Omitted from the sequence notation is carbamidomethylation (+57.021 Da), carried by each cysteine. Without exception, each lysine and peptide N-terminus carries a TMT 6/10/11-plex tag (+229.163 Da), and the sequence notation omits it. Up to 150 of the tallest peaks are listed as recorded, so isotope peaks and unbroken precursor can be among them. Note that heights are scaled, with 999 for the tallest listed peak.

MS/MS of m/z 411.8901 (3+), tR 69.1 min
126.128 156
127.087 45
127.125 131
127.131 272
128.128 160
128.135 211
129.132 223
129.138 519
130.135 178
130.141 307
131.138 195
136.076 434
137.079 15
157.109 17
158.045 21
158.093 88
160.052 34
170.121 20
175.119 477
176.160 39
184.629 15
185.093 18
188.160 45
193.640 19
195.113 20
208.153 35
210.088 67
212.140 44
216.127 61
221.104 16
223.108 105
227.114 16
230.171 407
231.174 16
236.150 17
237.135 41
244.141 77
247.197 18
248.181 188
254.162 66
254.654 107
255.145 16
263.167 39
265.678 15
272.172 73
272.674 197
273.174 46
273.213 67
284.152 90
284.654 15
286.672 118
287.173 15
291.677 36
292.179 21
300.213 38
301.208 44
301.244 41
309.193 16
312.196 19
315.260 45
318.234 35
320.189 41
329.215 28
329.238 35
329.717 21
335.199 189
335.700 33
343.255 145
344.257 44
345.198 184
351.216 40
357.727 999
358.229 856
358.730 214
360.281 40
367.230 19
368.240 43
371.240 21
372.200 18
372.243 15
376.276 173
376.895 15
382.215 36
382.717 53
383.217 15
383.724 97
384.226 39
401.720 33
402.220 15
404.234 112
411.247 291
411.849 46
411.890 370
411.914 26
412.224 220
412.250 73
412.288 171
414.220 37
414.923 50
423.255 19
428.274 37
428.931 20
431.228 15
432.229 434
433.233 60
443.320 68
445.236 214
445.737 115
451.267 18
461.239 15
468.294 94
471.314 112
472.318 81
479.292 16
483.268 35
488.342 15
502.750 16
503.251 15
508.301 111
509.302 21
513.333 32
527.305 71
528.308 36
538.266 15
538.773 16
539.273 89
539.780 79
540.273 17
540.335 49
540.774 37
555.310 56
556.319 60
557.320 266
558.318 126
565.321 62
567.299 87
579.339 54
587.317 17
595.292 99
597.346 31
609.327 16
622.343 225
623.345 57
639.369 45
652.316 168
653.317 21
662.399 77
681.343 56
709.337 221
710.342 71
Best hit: DSYGGPPRR (99%)
PTMs: only the fixed ones | Monoisotopic mass: 1232.6465 Da | Error: +1.6 ppm | Precursor neutral mass: 1232.648 Da | Order taken from the database: P7-R8
Peaks accounted for: y1 175.12, y3 428.27, y4++ 263.17, y5++ 291.68, y6 639.37, y6++ 320.19, y7++ 401.72, y8++ 445.24, b1 345.20, b2 432.23, b3 595.29, b4 652.32, b5 709.34, y1-H2O 157.11, y1-NH3 158.09, y4-NH3 508.30, y4-NH3++ 254.65, y5-NH3 565.32, y6-NH3 622.34, b2-H2O 414.22, a2 404.23, a3 567.30, a5 681.34, p+++ 411.89, int(PPR) 351.22, imm. Y 136.08, tag ion 230.17, reporter 126.13, reporter 127.13, reporter 127.13, reporter 128.13, reporter 128.14, reporter 129.13, reporter 129.14, reporter 130.14, reporter 130.14, reporter 131.14, imm. Y M+1 137.08, tag ion M+1 231.17, y5++ M+1 292.18, y7++ M+1 402.22, p+++ M+1 412.22, b2 M+1 433.23, y8++ M+1 445.74, y4-NH3 M+1 509.30, y6-NH3 M+1 623.35, b4 M+1 653.32, b5 M+1 710.34

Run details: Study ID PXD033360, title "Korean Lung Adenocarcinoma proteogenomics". Biological source: Homo sapiens. The sample: material: lung tissue; clinical group: never-smoker lung adenocarcinoma without EGFR or ALK alteration; extract: tryptic peptides, high-pH reversed-phase fraction, global proteome; fraction: 19. The sample was digested using trypsin. Precursors were fragmented using HCD; instrument: Q Exactive.